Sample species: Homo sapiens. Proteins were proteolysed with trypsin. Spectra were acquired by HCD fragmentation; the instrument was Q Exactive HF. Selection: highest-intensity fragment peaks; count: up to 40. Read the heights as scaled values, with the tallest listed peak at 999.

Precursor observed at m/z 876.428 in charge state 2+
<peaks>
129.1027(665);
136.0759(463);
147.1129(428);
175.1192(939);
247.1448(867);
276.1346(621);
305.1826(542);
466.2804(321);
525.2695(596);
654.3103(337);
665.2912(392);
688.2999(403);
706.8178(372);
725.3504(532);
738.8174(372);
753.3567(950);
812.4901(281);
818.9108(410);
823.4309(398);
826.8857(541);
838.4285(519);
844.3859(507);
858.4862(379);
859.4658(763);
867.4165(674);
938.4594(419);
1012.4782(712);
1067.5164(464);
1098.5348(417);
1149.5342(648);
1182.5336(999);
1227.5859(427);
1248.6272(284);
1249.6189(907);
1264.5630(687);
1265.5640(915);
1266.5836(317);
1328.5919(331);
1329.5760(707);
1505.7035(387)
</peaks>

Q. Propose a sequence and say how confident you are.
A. VFLQDHC(+71.04)LAEGYGTK
How sure: 90%

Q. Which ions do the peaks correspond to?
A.
- y1-H2O, 129.1027
- imm Y, 136.0759
- y1, 147.1129
- b2, 247.1448
- y3, 305.1826
- y5, 525.2695
- y6, 654.3103
- y12-NH3^2, 688.2999
- y7, 725.3504
- y13^2, 753.3567
- y14^2, 826.8857
- y8, 838.4285
- prec-H2O^2, 867.4165
- y9, 1012.4782
- b9, 1098.5348
- y10, 1149.5342
- b10, 1227.5859
- y11, 1264.5630
- y11 isotope, 1265.5640
- b11-H2O, 1266.5836
- y13, 1505.7035

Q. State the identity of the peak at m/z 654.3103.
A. Assignment for m/z 654.3103: y6, i.e. the last 6 residues (EGYGTK), charge 1+.

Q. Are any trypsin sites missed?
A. No site was missed.

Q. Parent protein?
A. NF-kappa-B-repressing factor (NKRF, O15226), residues 380 to 394.